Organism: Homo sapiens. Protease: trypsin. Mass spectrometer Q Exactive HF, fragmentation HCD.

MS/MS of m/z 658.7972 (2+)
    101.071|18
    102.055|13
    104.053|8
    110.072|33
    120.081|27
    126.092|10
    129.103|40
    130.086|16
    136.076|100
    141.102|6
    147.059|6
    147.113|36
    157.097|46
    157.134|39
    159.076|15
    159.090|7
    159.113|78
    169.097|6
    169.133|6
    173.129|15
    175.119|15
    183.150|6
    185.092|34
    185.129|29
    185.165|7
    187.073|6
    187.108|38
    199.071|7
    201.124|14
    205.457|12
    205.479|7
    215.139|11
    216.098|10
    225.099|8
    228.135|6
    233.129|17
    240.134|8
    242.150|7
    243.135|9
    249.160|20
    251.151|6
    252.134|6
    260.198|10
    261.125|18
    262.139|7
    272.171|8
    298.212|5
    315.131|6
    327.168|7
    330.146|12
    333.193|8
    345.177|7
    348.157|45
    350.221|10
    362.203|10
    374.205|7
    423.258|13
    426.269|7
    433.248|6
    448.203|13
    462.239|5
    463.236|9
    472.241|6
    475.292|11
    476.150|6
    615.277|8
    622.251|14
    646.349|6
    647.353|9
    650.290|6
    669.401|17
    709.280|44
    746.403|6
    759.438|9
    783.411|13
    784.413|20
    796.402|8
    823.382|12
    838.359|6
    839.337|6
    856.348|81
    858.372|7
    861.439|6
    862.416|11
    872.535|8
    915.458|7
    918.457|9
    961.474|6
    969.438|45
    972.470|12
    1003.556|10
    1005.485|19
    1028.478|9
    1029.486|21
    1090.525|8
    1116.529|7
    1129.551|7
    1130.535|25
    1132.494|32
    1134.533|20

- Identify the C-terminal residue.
  K, lysine.

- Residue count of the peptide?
  Residues: 11.

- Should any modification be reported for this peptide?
  Yes, report propionamide on C7.

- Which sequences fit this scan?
  SPYLFSC[+71.0371]GEDK
Conf.: 0.90

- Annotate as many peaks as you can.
  102.055 -> imm E; 120.081 -> imm F; 129.103 -> y1-H2O; 130.086 -> y1-NH3; 136.076 -> imm Y; 147.113 -> y1; 157.097 -> a2; 185.092 -> b2; 262.139 -> y2; 330.146 -> b3-H2O; 348.157 -> b3; 374.205 -> int. PYL; 448.203 -> y4; 615.277 -> y10^2; 622.251 -> y5; 650.290 -> prec-NH3^2; 709.280 -> y6; 856.348 -> y7; 969.438 -> y8; 1132.494 -> y9

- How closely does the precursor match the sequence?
  Error +3.3 ppm vs. calculated m/z 658.7950.